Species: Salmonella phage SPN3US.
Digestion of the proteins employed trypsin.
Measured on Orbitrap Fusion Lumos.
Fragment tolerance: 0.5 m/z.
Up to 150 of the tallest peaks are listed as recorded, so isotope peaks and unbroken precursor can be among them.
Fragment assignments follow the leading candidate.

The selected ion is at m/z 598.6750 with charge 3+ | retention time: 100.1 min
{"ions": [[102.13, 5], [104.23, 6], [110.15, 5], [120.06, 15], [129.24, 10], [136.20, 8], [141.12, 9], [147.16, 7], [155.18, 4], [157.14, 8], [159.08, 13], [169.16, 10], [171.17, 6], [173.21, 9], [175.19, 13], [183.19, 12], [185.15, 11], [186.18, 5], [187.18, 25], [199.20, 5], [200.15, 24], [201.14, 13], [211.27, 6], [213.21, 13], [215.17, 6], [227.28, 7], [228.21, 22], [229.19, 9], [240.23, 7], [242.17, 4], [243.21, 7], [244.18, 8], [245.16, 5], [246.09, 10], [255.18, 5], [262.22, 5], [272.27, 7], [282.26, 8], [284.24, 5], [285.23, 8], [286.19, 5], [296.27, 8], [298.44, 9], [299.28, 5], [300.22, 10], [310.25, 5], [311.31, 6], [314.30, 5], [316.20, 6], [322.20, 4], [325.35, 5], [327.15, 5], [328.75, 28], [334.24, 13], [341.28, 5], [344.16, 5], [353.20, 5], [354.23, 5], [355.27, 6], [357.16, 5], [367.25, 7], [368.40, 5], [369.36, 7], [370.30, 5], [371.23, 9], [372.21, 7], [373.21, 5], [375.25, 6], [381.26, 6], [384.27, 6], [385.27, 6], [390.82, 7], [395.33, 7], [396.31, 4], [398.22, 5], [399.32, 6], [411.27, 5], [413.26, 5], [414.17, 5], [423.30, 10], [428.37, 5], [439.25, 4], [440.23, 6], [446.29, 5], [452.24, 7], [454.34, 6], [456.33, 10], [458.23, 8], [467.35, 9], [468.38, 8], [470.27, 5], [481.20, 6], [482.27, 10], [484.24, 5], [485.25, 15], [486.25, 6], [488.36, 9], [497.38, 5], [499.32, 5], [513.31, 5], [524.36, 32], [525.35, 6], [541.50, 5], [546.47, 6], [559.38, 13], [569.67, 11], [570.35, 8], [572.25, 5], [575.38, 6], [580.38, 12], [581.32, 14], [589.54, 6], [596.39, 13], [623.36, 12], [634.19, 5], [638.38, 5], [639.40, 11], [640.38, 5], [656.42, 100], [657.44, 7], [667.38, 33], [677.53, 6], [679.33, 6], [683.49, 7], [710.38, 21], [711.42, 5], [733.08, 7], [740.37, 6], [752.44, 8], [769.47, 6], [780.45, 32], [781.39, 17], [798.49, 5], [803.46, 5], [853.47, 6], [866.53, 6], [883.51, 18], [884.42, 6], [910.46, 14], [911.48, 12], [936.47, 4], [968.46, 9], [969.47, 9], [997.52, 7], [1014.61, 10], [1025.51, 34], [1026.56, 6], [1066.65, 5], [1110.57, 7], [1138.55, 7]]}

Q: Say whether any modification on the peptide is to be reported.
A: No modification to report.

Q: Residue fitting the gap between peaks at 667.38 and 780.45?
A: Spacing 113.07 -> leucine or isoleucine (L/I), residue mass 113.08.

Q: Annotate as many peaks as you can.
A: y1 +R at 175.19, y2 +S at 262.22, y3 +L at 375.25, y4 +I at 488.36, y5 +A at 559.38, y6 +P at 656.42, y6(2+) at 328.75, y7 +I at 769.47, y8 +N at 883.51, y9 +M at 1014.61, b3(2+) +RDP at 185.15, b4 +L at 482.27, b5 +N at 596.39, b6 +A at 667.38, b6(2+) at 334.24, b7 +L at 780.45, b8(2+) +M at 456.33, b9 +N at 1025.51, b10 +I at 1138.55, b10(2+) at 569.67, b13(2+) +PAI at 710.38, y1-18 at 157.14, y6-18 at 638.38, y6-17 or a6 at 639.40, y6+i at 657.44, b7+i at 781.39, y8+i at 884.42, b9+i at 1026.56

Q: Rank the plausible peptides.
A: RDPLNALMNIPAILSR (0.99)

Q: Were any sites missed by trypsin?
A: Yes; the enzyme missed 1, after R1.

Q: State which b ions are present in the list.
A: b3, b4, b5, b6, b7, b8, b9, b10 and b13.

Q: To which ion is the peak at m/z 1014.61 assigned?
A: m/z 1014.61 represents y9, namely the last 9 residues (MNIPAILSR), charge 1+.

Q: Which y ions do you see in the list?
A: y1, y2, y3, y4, y5, y6, y7, y8 and y9.